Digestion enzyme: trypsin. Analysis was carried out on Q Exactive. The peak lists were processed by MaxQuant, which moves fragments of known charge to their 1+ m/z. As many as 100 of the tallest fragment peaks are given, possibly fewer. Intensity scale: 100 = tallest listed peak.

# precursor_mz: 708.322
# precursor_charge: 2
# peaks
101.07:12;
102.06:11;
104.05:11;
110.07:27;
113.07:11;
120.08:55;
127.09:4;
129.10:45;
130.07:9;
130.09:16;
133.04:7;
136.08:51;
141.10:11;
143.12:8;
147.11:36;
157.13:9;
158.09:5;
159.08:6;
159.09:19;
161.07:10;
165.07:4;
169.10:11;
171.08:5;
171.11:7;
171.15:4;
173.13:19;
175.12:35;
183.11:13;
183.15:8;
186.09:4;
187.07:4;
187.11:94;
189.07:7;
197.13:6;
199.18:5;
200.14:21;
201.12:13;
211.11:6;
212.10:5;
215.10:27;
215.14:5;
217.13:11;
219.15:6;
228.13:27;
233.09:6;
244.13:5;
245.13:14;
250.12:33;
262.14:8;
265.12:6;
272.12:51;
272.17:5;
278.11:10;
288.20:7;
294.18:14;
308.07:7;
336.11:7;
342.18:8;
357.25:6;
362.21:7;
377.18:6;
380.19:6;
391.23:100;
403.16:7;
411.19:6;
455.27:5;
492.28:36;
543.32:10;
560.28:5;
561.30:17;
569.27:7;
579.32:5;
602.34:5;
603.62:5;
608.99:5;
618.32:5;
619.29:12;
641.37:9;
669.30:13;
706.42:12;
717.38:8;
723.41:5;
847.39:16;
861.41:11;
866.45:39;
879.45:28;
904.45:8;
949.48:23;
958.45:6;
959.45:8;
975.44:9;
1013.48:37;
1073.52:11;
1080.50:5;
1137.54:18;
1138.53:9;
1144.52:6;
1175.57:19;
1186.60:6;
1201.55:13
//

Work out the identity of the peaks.
mz,ion
104.05,imm M
120.08,imm F
129.10,y1-H2O
130.09,y1-NH3
133.04,imm C(cam)
147.11,y1
187.11,a2
215.10,b2
244.13,a3
272.12,b3
294.18,y2
336.11,internal GMM[+15.9949]
391.23,y3
403.16,b4
492.28,y4
706.42,y6
866.45,y7
949.48,y8-CH4SO
1013.48,y8
1137.54,y10-CH4SO
1144.52,y9
1201.55,y10

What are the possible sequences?
DVGMM[+15.9949]C[+57.0215]TLTPFK
Estimated confidence: near certain, 99%

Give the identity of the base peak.
The peak at m/z 391.23 comes from y3, that is, the last 3 residues (PFK), charge 1+.

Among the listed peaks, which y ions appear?
y1, y2, y3, y4, y6, y7, y8, y9 and y10.

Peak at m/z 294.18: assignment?
You are looking at y2 at m/z 294.18, which corresponds to the last 2 residues (FK), charge 1+.

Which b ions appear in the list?
b2, b3 and b4.